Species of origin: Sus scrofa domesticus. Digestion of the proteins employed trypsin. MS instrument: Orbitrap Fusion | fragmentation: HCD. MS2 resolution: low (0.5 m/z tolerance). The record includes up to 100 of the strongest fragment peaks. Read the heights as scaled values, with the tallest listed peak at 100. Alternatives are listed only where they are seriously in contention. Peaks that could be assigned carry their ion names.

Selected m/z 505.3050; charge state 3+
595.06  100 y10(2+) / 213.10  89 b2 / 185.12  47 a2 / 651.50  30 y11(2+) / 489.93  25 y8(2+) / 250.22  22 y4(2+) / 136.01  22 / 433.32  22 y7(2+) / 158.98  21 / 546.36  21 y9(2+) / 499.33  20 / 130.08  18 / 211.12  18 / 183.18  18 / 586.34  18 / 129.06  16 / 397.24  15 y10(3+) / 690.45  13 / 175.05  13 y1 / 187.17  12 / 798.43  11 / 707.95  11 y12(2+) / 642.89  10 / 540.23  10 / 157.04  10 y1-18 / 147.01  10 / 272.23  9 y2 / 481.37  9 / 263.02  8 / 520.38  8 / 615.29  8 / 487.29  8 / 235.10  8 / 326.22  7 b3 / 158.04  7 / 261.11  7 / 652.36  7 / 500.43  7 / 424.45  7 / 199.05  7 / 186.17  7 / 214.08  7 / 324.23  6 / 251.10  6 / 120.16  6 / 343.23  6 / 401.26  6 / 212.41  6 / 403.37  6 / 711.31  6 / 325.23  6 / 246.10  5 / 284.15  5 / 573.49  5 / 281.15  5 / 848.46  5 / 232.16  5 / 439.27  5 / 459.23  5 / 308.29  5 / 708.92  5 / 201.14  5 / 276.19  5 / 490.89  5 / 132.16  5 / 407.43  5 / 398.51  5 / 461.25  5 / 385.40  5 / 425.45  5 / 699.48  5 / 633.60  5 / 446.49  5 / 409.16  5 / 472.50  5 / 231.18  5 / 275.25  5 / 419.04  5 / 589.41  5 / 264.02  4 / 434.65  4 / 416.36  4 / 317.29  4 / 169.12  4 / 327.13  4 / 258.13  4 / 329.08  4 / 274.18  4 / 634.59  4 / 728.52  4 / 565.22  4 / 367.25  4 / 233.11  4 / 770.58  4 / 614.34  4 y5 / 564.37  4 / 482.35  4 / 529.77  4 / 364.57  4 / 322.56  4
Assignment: VLLPLLHNDARPR
Estimated confidence: 0.99
Modifications: none | Monoisotopic mass: 1512.8889 Da | Error: +2.8 ppm | Matched intensity: 42% | Neutral mass: 1512.893 Da | Order taken from the database: H7-N8, A10-R11